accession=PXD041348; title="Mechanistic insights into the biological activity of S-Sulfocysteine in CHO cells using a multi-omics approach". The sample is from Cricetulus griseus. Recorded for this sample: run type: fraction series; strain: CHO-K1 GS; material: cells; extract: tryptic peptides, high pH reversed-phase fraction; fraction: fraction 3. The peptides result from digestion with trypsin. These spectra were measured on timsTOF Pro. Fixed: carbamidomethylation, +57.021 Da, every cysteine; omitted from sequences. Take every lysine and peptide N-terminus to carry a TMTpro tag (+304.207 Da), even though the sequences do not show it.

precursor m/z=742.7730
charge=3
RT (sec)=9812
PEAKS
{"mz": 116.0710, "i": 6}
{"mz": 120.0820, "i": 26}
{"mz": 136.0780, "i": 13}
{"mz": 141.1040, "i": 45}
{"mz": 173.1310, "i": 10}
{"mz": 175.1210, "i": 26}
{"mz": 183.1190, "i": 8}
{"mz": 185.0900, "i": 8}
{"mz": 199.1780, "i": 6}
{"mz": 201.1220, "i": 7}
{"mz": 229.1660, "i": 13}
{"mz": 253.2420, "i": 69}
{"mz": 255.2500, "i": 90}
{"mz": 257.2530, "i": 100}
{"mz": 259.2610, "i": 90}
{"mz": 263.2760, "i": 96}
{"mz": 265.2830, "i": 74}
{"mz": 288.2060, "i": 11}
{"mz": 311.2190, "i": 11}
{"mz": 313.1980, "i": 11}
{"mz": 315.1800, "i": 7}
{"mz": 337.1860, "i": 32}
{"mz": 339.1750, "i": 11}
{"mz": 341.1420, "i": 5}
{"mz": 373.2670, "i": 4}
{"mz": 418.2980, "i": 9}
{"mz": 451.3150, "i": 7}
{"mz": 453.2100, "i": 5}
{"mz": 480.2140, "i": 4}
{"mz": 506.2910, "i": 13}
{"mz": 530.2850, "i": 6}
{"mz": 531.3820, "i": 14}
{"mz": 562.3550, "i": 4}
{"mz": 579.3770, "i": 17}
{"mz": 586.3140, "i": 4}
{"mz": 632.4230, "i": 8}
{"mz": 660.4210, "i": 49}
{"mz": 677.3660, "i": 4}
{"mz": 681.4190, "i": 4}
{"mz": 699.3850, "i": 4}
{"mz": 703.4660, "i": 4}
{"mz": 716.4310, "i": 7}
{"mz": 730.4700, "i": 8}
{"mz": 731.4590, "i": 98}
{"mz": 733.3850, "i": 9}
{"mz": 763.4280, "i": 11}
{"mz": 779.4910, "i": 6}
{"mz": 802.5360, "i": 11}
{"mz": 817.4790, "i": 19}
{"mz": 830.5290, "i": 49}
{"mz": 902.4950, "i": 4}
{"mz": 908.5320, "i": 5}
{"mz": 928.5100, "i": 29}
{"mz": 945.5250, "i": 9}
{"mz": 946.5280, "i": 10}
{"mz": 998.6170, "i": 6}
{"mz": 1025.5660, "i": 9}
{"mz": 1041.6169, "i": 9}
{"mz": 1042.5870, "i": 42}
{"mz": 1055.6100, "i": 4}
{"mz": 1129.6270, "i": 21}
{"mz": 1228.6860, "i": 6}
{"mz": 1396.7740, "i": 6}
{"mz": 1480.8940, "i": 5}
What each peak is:
y1: 175.1210
y2: 288.2060
y6: 716.4310
y7: 817.4790
y8: 945.5250
y9: 1042.5870
y10: 1129.6270
y11: 1228.6860
y13: 1396.7740
b1: 418.2980
b2: 531.3820
b3: 660.4210
b4: 731.4590
b5: 830.5290
b7: 998.6170
y8-NH3: 928.5100
y9-NH3: 1025.5660
a3: 632.4230
a4: 703.4660
a5: 802.5360
y8 isotope: 946.5280
Ranked matches:
* LLEAVPAVSPQTSILDLR | 99%
Molecular formula: C94[13C]7H173N23[15N]2O30 | Precursor mass error: +0.7 ppm | Bond coverage: 13 of 17 | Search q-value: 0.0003 | Protein match: Peroxidasin (Pxdn, G3HBI1) | Protein positions: 50-67 | Measured neutral mass: 2225.297 Da | Specificity: one end was not made by the enzyme